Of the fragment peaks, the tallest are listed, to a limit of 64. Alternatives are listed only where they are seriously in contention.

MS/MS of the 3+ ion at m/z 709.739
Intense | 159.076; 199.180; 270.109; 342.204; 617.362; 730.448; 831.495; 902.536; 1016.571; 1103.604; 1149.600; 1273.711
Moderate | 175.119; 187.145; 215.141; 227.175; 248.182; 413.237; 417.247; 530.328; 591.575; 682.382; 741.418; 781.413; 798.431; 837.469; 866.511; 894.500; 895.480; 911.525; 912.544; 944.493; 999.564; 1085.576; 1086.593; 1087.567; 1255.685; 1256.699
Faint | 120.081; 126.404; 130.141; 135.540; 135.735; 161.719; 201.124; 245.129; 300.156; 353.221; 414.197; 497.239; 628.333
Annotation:
175.119	y1
187.145	internal TL-CO
199.180	a2
201.124	internal LS
215.141	internal TL
227.175	b2
300.156	internal DLA
342.204	b3
413.237	internal IDLA
414.197	internal DLAN
417.247	y3
530.328	y4
617.362	y5
730.448	y6
741.418	b7
831.495	y7
837.469	b8-NH3
894.500	b9-NH3
902.536	y8
911.525	b9
999.564	y9-NH3
1016.571	y9
1086.593	y10-NH3
1103.604	y10
1255.685	y12-H2O
1256.699	y12-NH3
1273.711	y12
Potential peptides: {"LIDLANTLGLSNATISLIER": "50%", "IIDLANTLGLSNATISLIER": "50%"}
Leucine and isoleucine cannot be told apart here.

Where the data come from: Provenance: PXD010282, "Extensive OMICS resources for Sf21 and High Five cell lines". Species listed for the study: Spodoptera frugiperda and Trichoplusia ni. Proteins were proteolysed with trypsin. Charge deconvolution was applied to those fragments whose charge was readable.